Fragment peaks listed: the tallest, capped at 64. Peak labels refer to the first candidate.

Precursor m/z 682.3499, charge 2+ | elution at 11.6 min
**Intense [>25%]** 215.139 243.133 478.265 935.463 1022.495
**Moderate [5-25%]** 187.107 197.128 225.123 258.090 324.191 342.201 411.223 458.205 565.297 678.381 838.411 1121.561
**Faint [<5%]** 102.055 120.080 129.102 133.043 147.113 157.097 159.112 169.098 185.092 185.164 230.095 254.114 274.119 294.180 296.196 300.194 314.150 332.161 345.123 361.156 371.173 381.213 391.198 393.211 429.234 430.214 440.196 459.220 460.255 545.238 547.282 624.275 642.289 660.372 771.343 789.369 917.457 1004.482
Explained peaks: 147.113 [y1 +K], 294.180 [y2 +F], 381.213 [y3 +S], 478.265 [y4 +P], 565.297 [y5 +S], 678.381 [y6 +L], 838.411 [y7 +C[Carbamidomethyl]], 935.463 [y8 +P], 1022.495 [y9 +S], 1121.561 [y10 +V], 243.133 [b2 +EL], 342.201 [b3 +V], 429.234 [b4 +S], 129.102 [y1-H2O], 460.255 [y4-H2O], 547.282 [y5-H2O], 660.372 [y6-H2O], 917.457 [y8-H2O], 1004.482 [y9-H2O], 225.123 [b2-H2O], 324.191 [b3-H2O], 411.223 [b4-H2O], 102.055 [a1], 215.139 [a2], 157.097 [int(SP-CO)], 159.112 [int(VS-CO)], 169.098 [int(VS-H2O)], 185.092 [int(SP)], 187.107 [int(VS)], 230.095 [int(PC[Carbamidomethyl]-CO)], 258.090 [int(PC[Carbamidomethyl])], 274.119 [int(C[Carbamidomethyl]L)], 300.194 [int(LVS)], 314.150 [int(PSF-H2O)], 332.161 [int(PSF)], 345.123 [int(SPC[Carbamidomethyl])], 361.156 [int(C[Carbamidomethyl]LS)], 371.173 [int(PC[Carbamidomethyl]L)], 458.205 [int(SPC[Carbamidomethyl]L)], 642.289 [int(PC[Carbamidomethyl]LSPS)], 120.080 [imm F], 133.043 [imm C(cam)]
Candidates:
* ELVSPC[Carbamidomethyl]LSPSFK - very high
Molecular formula: C61H98N14O19S | Error: -0.1 ppm | Intensity explained: 94% | Bonds covered: 10 of 11 | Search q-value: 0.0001 | Order not fixed by the main ion series: E1-L2

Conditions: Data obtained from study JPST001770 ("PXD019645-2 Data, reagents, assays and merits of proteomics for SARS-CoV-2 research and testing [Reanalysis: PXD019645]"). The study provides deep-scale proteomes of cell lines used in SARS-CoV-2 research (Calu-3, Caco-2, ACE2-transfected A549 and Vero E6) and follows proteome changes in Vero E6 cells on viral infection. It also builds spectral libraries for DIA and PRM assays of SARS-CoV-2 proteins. Cleavage enzyme: trypsin. The data come from Orbitrap Fusion Lumos.